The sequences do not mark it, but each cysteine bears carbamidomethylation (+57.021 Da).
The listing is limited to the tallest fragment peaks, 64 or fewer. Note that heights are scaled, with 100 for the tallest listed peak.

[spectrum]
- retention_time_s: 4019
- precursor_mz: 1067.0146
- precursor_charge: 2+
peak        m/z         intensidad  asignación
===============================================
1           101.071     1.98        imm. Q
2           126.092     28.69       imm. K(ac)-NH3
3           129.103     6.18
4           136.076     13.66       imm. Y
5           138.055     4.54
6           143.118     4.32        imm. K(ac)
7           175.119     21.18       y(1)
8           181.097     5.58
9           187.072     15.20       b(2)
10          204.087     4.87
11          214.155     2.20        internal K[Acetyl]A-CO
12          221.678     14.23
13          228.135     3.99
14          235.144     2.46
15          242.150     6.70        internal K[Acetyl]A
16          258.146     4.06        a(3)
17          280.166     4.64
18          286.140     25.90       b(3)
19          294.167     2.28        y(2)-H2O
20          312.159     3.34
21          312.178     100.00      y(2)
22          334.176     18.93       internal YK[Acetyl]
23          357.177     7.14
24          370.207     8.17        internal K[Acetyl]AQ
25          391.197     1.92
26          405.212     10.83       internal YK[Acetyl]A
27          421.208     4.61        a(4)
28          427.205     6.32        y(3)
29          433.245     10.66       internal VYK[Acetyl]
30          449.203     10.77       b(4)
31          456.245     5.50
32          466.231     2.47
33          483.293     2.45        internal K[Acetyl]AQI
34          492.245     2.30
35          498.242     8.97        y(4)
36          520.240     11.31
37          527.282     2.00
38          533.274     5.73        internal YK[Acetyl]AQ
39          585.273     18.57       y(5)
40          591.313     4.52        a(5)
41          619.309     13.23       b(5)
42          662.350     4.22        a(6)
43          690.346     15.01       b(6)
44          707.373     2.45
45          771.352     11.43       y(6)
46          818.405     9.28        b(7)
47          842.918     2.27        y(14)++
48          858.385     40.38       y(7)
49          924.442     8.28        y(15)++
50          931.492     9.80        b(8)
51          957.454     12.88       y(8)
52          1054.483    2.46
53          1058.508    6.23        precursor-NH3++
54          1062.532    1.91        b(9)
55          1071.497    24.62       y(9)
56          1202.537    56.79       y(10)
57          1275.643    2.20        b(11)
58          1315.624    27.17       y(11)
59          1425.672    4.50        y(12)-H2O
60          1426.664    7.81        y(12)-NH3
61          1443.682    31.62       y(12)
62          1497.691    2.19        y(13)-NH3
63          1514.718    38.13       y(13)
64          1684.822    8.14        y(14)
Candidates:
  GEVYK[Acetyl]AQIMNVSWSADHR	near certain, 99%
Mods: acetylation on K5
Matched intensity: 89%
From protein: Lipoamide acyltransferase component of branched-chain alpha-keto acid dehydrogenase complex, mitochondrial (DBT, P11182)
Measured neutral mass: 2132.015 Da
Order not shown by the fragments: G1-E2

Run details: The specimen is from Homo sapiens. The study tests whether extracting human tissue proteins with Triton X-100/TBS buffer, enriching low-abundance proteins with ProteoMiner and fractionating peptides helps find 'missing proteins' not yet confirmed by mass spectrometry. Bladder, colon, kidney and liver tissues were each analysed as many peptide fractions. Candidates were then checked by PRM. The sample: material: kidney tissue; method: LC-MS/MS, Q Exactive HF. The digesting enzyme was trypsin. Method used for fragmentation: HCD.